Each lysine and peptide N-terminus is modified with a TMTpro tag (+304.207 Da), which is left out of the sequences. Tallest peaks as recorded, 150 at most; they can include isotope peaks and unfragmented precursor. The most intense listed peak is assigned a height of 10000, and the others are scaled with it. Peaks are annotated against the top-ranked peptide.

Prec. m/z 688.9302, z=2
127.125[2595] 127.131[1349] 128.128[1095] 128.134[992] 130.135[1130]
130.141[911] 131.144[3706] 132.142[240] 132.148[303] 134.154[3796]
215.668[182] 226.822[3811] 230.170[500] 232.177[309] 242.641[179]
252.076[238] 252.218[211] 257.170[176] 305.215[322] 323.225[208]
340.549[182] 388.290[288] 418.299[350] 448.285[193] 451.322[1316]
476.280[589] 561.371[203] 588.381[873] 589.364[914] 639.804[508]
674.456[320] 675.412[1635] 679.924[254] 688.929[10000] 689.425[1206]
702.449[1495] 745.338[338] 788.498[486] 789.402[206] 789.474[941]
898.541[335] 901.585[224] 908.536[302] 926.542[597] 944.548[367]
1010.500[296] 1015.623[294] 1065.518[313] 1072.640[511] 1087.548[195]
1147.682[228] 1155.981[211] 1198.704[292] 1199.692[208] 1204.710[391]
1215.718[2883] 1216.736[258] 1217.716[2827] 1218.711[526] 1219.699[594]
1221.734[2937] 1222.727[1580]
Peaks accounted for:
- y1 +K, 451.32
- y2 +H, 588.38
- y3 +S, 675.41
- y4 +I, 788.50
- y5 +L, 901.59
- y6 +N, 1015.62
- b2 +GN, 476.28
- b3 +L, 589.36
- b4 +I, 702.45
- b5 +S, 789.47
- b6 +H, 926.54
- b6-H2O, 908.54
- a2, 448.29
- a3, 561.37
- a4, 674.46
- a6, 898.54
- precursor-H2O 2+, 679.92
- precursor 2+, 688.93
- cleaved tag, 305.22
- reporter ion, 127.13
- reporter ion, 127.13
- reporter ion, 128.13
- reporter ion, 128.13
- reporter ion, 130.14
- reporter ion, 130.14
- reporter ion, 131.14
- reporter ion, 132.14
- reporter ion, 132.15
- reporter ion, 134.15
- precursor 2+ isotope, 689.43
Best match: GNLISHK
Match confidence: very strong
Monoisotopic mass: 1375.8433 Da | Matched intensity: 63% | Cleavages seen: 6 of 6 | Neutral mass: 1375.846 Da | Order taken from the database: none

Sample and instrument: Digestion: trypsin. Which instrument? Orbitrap Fusion Lumos.